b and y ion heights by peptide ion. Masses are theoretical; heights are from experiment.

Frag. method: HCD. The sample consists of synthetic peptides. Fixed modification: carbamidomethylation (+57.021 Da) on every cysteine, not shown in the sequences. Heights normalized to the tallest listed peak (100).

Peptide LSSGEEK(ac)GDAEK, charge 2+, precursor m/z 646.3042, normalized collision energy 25
147.113 15 y(1)
201.123 43 b(2)
276.155 9 y(2)
288.155 1 b(3)
345.177 4 b(4)
347.193 16 y(3)
409.698 2 y(7)²⁺
462.219 5 y(4)
474.219 13 b(5)
502.730 8 y(9)²⁺
519.241 39 y(5)
546.246 100 y(10)²⁺
573.251 2 b(11)²⁺
589.762 49 y(11)²⁺
603.262 5 b(6)
689.346 26 y(6)
773.368 8 b(7)
818.389 42 y(7)
945.416 9 b(9)
947.432 14 y(8)
1004.453 43 y(9)
1016.453 2 b(10)
1091.485 85 y(10)
1145.496 7 b(11)
1178.517 36 y(11)

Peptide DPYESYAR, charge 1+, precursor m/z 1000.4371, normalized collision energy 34
175.119 8 y(1)
213.087 2 b(2)
246.156 1 y(2)
376.150 3 b(3)
409.219 1 y(3)
496.251 10 y(4)
505.193 3 b(4)
592.225 2 b(5)
788.357 1 y(6)
885.410 100 y(7)

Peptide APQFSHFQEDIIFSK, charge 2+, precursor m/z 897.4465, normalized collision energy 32
147.113 31 y(1)
169.097 11 b(2)
234.145 85 y(2)
297.156 13 b(3)
381.213 100 y(3)
444.224 12 b(4)
472.225 3 b(8)²⁺
494.297 31 y(4)
531.256 9 b(5)
536.746 2 b(9)²⁺
594.259 94 b(10)²⁺
607.381 17 y(5)
632.322 11 y(10)²⁺
650.801 22 b(11)²⁺
668.315 21 b(6)
675.838 6 y(11)²⁺
707.344 2 b(12)²⁺
722.408 10 y(6)
749.372 10 y(12)²⁺
813.402 6 y(13)²⁺
815.383 21 b(7)
851.451 11 y(7)
861.928 38 y(14)²⁺
943.442 14 b(8)
979.509 15 y(8)
1072.485 12 b(9)
1126.578 27 y(9)
1187.512 73 b(10)
1263.637 25 y(10)
1300.596 67 b(11)
1350.669 25 y(11)
1413.680 40 b(12)
1497.737 16 y(12)
1560.748 13 b(13)
1625.796 4 y(13)
1647.780 2 b(14)

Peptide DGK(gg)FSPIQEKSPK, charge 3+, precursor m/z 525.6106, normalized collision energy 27
147.113 15 y(1)
173.056 8 b(2)
230.150 3 y(4)²⁺
244.166 15 y(2)
325.151 3 b(5)²⁺
331.198 13 y(3)
358.701 9 y(6)²⁺
373.677 21 b(6)²⁺
415.194 22 b(3)
430.219 5 b(7)²⁺
459.293 12 y(4)
463.769 68 y(8)²⁺
494.248 4 b(8)²⁺
507.285 87 y(9)²⁺
562.262 9 b(4)
580.819 100 y(10)²⁺
588.335 34 y(5)
649.294 31 b(5)
701.888 22 y(11)²⁺
716.394 82 y(6)
730.399 36 y(12)²⁺
746.347 13 b(6)
829.478 8 y(7)
859.431 10 b(7)
926.531 16 y(8)
1013.563 4 y(9)